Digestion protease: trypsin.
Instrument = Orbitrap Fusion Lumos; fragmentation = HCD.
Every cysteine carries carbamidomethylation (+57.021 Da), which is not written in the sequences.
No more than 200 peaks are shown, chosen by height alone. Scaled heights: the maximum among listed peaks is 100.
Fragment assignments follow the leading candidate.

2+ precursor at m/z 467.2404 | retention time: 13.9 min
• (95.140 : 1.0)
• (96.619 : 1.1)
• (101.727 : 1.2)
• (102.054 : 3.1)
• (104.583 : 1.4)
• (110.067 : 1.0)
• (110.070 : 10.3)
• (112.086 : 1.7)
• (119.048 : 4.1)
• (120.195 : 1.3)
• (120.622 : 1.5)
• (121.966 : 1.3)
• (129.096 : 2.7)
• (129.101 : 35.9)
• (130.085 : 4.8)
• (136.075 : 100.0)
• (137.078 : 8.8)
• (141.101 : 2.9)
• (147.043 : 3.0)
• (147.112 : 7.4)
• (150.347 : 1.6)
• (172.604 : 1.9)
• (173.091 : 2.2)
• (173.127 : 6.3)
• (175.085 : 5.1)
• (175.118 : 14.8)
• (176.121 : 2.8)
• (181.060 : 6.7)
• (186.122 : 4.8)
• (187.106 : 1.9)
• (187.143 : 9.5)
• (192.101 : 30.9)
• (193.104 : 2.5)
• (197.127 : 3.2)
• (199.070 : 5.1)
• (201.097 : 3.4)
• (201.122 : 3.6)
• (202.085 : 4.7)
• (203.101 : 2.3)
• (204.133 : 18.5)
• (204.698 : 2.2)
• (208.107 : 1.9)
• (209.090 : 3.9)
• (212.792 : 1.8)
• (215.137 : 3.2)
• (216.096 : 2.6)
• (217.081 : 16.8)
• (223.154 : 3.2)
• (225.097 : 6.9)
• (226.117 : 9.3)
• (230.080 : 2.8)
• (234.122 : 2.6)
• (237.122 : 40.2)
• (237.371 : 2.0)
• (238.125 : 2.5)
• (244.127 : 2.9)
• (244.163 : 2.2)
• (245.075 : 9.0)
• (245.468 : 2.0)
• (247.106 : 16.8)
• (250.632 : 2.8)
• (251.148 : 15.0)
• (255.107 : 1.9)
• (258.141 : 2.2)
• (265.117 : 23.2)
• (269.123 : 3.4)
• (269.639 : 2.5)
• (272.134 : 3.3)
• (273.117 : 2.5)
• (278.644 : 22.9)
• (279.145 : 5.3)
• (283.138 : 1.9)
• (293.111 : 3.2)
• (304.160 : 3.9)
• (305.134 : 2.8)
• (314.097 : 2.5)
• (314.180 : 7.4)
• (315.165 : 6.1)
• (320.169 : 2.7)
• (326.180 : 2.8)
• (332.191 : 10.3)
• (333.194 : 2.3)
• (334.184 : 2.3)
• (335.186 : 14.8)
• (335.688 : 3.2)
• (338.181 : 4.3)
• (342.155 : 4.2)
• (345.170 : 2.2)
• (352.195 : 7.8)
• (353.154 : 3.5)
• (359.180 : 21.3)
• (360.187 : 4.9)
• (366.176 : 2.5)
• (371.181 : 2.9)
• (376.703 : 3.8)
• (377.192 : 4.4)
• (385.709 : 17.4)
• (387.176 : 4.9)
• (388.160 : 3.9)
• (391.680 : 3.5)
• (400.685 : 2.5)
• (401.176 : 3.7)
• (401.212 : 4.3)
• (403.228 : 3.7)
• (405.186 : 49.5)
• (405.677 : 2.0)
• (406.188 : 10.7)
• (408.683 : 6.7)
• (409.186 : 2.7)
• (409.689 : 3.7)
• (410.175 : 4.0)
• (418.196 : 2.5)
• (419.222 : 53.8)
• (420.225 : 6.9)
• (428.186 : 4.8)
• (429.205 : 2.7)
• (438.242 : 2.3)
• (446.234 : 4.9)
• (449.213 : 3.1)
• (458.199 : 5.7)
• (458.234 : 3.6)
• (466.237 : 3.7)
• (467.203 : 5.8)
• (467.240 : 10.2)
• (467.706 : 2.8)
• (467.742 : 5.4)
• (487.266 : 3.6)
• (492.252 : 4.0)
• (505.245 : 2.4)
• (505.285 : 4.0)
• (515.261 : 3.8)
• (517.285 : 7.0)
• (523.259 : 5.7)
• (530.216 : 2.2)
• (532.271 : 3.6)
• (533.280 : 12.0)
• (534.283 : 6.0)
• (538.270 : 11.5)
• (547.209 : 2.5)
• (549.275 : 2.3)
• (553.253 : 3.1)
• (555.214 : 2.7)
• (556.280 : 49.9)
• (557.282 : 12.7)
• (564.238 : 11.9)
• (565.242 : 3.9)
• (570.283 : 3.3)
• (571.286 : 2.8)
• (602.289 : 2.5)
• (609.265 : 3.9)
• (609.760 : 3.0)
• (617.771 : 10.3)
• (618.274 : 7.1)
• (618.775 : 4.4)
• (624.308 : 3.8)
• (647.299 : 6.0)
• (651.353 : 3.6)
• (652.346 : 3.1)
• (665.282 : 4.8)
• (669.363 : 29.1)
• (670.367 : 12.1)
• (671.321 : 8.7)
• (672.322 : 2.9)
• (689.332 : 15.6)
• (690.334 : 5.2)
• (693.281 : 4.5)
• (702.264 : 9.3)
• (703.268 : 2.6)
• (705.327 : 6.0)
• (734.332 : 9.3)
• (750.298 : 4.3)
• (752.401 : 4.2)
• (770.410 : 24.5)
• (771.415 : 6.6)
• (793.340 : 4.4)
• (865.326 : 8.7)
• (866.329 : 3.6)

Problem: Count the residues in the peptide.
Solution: 8 residues.

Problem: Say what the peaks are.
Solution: 110.070 is immonium H, 129.101 is y1-H2O, 130.085 is y1-NH3, 136.075 is immonium Y, 137.078 is immonium Y 13C, 147.112 is y1, 186.122 is y2-H2O, 187.106 is y2-NH3, 187.143 is TL-CO internal, 197.127 is TL-H2O internal, 204.133 is y2, 215.137 is TL internal, 216.096 is SQ internal, 223.154 is LH-CO internal, 225.097 is HS internal, 237.122 is a2, 238.125 is a2 13C, 247.106 is b2-H2O, 251.148 is LH internal, 255.107 is SQG-H2O internal, 265.117 is b2, 269.639 is y5-H2O 2+, 273.117 is SQG internal, 278.644 is y5 2+, 279.145 is y5 2+ 13C, 314.180 is y3-H2O, 315.165 is y3-NH3, 320.169 is LHS-H2O internal, 326.180 is y6-H2O 2+, 332.191 is y3, 333.194 is y3 13C, 334.184 is TLH-H2O internal, 335.186 is y6 2+, 335.688 is y6 2+ 13C, 338.181 is LHS internal, 352.195 is TLH internal, 353.154 is HSQ internal, 376.703 is y7-H2O 2+, 377.192 is y7-NH3 2+, 385.709 is y7 2+, 401.212 is y4-H2O, 410.175 is HSQG internal, 419.222 is y4, 420.225 is y4 13C, 458.234 is prec-H2O 2+, 466.237 is LHSQ internal, 467.240 is prec 2+, 467.742 is prec 2+ 13C, 487.266 is a4, 515.261 is b4, 538.270 is y5-H2O, 556.280 is y5, 557.282 is y5 13C, 602.289 is b5, 651.353 is y6-H2O, 669.363 is y6, 670.367 is y6 13C, 752.401 is y7-H2O, 770.410 is y7, 771.415 is y7 13C

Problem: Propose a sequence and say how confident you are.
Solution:
#1 YTLHSQGK: confident, 99%

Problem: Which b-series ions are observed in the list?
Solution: b2, b4 and b5.

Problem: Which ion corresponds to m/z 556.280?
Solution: The peak at m/z 556.280 is the ion y5, which here means the last 5 residues (HSQGK), charge 1+.